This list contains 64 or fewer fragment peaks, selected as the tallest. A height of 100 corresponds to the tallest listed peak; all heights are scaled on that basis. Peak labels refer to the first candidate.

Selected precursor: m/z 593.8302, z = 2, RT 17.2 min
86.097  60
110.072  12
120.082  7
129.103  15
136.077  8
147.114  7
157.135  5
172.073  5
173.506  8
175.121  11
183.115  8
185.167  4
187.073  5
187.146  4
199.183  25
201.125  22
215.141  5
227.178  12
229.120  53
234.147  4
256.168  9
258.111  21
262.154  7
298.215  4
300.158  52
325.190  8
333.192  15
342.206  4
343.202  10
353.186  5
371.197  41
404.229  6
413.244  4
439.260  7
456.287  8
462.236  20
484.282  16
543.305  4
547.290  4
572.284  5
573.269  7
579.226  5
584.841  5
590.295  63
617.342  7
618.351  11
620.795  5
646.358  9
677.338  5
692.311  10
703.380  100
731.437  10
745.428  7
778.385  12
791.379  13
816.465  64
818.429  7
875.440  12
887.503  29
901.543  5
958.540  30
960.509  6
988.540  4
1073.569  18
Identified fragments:
175.121 y_1+
262.154 y_2+
333.192 y_3+
462.236 y_4+
590.295 y_5+
703.380 y_6+
816.465 y_7+
887.503 y_8+
958.540 y_9+
1073.569 y_10+
229.120 b_2+
300.158 b_3+
371.197 b_4+
484.282 b_5+
572.284 y_5-H2O+
573.269 y_5-NH3+
353.186 b_4-H2O+
201.125 a_2+
343.202 a_4+
456.287 a_5+
187.073 DA internal
199.183 LL-CO internal
227.178 LL internal
256.168 AAL internal
258.111 QE internal
298.215 ALL internal
86.097 L/I immonium
Candidates:
1) LDAALLQEASR 0.99
Modifications: none | Molecular formula: C50H87N15O18 | Protein's organism: Saccharomyces cerevisiae | Order not fixed by the main ion series: none

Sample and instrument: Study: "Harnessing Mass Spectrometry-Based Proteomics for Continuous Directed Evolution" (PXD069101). The analysed material came from Saccharomyces cerevisiae. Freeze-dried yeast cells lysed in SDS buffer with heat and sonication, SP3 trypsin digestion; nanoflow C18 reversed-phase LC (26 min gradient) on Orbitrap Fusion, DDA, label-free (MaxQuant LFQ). Conditions of this sample: method: nano C18 LC, Orbitrap Fusion DDA, label-free. Proteins were subjected to digestion with trypsin. Fragmentation method: HCD.